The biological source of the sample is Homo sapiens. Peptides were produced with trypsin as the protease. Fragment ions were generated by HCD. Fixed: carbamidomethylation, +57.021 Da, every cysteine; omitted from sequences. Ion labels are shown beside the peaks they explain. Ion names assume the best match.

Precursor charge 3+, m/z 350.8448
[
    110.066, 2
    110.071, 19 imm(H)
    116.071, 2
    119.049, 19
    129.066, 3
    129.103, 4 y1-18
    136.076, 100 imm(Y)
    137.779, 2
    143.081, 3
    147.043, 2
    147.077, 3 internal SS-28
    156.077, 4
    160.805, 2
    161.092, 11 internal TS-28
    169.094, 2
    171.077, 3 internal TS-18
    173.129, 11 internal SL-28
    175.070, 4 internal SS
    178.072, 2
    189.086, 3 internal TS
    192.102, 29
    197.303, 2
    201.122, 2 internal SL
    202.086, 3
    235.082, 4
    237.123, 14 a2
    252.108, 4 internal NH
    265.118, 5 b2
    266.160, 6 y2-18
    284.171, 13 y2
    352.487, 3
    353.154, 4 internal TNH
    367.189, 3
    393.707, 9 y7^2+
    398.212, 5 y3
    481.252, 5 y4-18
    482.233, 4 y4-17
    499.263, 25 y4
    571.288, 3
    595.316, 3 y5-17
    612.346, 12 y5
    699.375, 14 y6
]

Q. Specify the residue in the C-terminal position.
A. The residue is lysine (K).

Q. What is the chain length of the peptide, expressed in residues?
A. Its length is 9 residues.

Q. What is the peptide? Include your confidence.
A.
#1 YTSSLTNHK (prob. 99%)

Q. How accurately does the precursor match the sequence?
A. Using the theoretical m/z of 350.8453, one obtains an error of -1.5 ppm.

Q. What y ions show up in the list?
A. y2, y3, y4, y5, y6 and y7.

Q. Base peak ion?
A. That peak, m/z 136.076, is imm(Y): the immonium ion of tyrosine.

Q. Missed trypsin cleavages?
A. No site was missed.